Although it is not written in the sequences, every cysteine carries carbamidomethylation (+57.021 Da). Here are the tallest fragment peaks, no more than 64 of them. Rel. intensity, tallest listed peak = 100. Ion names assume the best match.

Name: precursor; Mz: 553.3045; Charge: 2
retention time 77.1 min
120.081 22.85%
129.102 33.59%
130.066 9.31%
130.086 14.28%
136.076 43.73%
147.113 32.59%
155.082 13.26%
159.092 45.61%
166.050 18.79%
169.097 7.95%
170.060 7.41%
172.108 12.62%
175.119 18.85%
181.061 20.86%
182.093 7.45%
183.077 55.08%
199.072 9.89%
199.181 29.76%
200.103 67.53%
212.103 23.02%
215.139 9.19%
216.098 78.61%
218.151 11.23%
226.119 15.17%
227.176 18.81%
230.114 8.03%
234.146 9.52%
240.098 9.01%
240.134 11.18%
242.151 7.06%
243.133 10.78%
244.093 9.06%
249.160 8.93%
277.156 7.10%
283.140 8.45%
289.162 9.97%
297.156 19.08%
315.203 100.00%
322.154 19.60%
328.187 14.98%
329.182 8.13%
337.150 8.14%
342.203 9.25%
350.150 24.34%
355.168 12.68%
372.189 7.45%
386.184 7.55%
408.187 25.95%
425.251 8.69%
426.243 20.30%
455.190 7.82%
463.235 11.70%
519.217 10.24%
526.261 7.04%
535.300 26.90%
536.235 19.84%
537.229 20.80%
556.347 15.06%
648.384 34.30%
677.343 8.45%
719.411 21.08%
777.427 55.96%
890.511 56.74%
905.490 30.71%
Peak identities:
175.12 y1 +R
289.16 y2 +N
535.30 y4 +FV
648.38 y5 +I
777.43 y6 +E
890.51 y7 +I
216.10 b2 +SQ
329.18 b3 +I
199.07 b2-NH3
120.08 imm. F
Proposed peptides:
  SQIEIFVNR (confidence 99%)
PTMs: none | Calculated monoisotopic mass: 1104.5928 Da | Cleavages seen: 6 of 8 | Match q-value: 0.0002 | Neutral mass: 1104.594 Da
Likely interfering peptide: AQWYLQPAK (2+, m/z 552.79): y1 147.11, b2 200.10, y2 218.15, y3 315.20, b3 386.18, y5 556.35, y6 719.41, y7 905.49

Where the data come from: Origin (species): Bombyx mori. Sample details: material: whole animal; time: egg, freshly laid (white); stage: egg. Digestion enzyme: trypsin. Spectra were acquired by HCD fragmentation; the instrument was Orbitrap Exploris 480.